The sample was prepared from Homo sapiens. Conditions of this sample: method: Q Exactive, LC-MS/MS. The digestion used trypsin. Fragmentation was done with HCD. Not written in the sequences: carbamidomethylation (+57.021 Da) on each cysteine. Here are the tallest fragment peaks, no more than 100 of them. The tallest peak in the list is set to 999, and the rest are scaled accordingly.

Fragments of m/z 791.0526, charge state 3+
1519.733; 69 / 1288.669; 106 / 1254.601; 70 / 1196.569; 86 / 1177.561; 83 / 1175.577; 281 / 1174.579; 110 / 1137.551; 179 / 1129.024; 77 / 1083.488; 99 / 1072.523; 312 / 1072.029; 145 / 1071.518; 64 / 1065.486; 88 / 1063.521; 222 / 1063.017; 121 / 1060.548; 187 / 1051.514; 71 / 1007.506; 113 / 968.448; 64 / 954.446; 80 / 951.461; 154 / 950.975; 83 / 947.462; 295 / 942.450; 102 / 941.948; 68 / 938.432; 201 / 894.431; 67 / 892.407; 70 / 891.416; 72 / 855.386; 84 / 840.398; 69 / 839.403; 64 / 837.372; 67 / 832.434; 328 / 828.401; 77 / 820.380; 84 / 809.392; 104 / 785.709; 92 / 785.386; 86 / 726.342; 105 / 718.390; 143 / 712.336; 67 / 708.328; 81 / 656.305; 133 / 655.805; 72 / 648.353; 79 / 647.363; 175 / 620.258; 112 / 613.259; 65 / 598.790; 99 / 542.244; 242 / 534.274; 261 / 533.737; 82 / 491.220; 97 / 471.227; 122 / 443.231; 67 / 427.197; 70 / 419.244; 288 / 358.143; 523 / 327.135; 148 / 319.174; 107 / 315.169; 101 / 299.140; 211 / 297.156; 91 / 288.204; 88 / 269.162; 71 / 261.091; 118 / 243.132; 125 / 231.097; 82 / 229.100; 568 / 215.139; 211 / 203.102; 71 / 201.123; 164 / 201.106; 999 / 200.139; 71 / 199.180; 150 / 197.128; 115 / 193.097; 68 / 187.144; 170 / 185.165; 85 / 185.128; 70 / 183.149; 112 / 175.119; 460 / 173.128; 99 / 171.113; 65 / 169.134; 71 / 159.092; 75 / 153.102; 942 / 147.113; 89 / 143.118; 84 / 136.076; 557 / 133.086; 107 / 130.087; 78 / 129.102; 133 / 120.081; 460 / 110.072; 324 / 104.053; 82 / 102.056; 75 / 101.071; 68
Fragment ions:
E immonium 102.056
M immonium 104.053
H immonium 110.072
internal IS-CO 173.128
y1 175.119
internal AI 185.128
a2 201.106
internal IS 201.123
internal TE-CO 203.102
b2 229.100
internal TE 231.097
internal ME 261.091
y2 288.204
b3 358.143
y3 419.244
b8^2 427.197
a4 443.231
b4 471.227
y4 534.274
b10^2 542.244
b11^2 598.790
y5 647.363
b12^2 656.305
y6 718.390
precursor-NH3^3 785.386
y14^2 828.401
y7 832.434
y17-H2O^2 941.948
y17-NH3^2 942.450
y8 947.462
y17^2 950.975
b9 954.446
b18-NH3^2 968.448
y18^2 1007.506
y9 1060.548
y19-H2O^2 1063.017
y19-NH3^2 1063.521
b10-H2O 1065.486
y19^2 1072.029
y19^2 isotope 1072.523
b10 1083.488
y20-NH3^2 1129.024
y20^2 1137.551
y10 1175.577
b11 1196.569
y11 1288.669
Candidate peptides:
#1 PMEISGTHTEIN[Deamidated]LDNAIDMIR, probability 0.99
Elemental formula: C99H163N27O36S2 | Explained intensity: 55% | From protein: NAD(P) transhydrogenase, mitochondrial (NNT, Q13423) | Protein's organism: Homo sapiens | Order taken from the database: S5-T7